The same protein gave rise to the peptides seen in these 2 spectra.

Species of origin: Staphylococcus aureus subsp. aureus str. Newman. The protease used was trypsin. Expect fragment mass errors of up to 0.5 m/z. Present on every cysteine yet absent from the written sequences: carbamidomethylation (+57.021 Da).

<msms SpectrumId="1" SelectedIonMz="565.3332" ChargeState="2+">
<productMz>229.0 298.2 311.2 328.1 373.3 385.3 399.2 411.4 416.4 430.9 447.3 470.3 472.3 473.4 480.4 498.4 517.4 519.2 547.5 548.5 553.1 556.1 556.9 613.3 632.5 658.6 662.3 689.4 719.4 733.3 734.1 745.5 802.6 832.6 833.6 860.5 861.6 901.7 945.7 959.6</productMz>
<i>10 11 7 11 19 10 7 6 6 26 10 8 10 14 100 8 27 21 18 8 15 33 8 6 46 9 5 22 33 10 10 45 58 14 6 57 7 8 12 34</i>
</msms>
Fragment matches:
y8(2+) or b5-H2O 480.4
y7 860.5
y5 632.5
y6 745.5
y8 959.6
parent-H2O(2+) 556.1
y4 517.4
y7(2+) 430.9
y6(2+) 373.3
b4 385.3
b5 498.4
y3-NH3 399.2
y7+i 861.6
b6 613.3
y3 416.4
Peptide: GIVDLDTLKR - 99%

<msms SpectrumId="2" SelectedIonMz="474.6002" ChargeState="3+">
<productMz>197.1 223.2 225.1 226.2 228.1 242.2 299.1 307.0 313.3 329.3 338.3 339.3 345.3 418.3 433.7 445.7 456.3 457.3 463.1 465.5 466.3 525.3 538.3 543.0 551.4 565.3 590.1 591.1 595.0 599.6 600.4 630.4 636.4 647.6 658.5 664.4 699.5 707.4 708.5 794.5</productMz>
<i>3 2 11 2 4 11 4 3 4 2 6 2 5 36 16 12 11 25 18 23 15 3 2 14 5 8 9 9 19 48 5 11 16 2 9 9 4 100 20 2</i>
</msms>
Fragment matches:
y11(2+) 599.6
b11(2+) 595.0
y10(2+) 543.0
y12(3+) 445.7
y6 630.4
b2 225.1
b6 664.4
b3 338.3
b5 551.4
y3-NH3 345.3
a2 197.1
Peptide: SHLVNIKGPNKQS - 99%

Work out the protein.
TelA-like protein SAV1406 (SAV1406, P60107).

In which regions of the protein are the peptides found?
GIVDLDTLKR (318-327), SHLVNIKGPNKQS (366-378).

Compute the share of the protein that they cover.
Out of 378 residues, 23; that is 6%.